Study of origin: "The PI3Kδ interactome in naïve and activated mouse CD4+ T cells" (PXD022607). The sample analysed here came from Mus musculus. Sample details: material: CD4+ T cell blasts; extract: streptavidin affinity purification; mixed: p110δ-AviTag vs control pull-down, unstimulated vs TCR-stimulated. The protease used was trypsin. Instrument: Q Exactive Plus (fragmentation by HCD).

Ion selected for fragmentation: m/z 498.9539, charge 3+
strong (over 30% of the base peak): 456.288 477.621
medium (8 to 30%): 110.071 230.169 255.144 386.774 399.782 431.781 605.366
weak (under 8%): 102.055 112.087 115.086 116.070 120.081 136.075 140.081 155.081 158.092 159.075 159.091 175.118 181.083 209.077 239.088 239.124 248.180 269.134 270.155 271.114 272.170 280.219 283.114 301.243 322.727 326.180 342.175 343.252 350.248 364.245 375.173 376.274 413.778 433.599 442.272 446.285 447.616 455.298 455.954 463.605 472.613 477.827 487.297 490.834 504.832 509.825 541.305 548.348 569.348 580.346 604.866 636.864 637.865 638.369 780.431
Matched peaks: 477.621: precursor-CH4SO+++, 230.169: whole tag, 255.144: y2-NH3, 175.118: y1, 342.175: y3-NH3, 272.170: y2, 158.092: y1-NH3, 541.305: y5-CH4SO, 322.727: b2++, 112.087: immonium R-NH3
Matches:
- [+229.1629]-K[+229.1629]GM[+15.9949]VM[+15.9949]VSPR (highly likely, 90%)
Mods: a TMT 6/10/11-plex tag on the N-terminus, a TMT 6/10/11-plex tag on K1, oxidation on M3 and oxidation on M5; Theoretical neutral mass: 1493.8464 Da; Intensity explained: 19%; Cleavages seen: 3 of 8; From protein: GTP-binding protein 1 (Gtpbp1, O08582); Residues: 475-483; Measured neutral mass: 1493.840 Da; Order taken from the database: K1-G2, M3-S7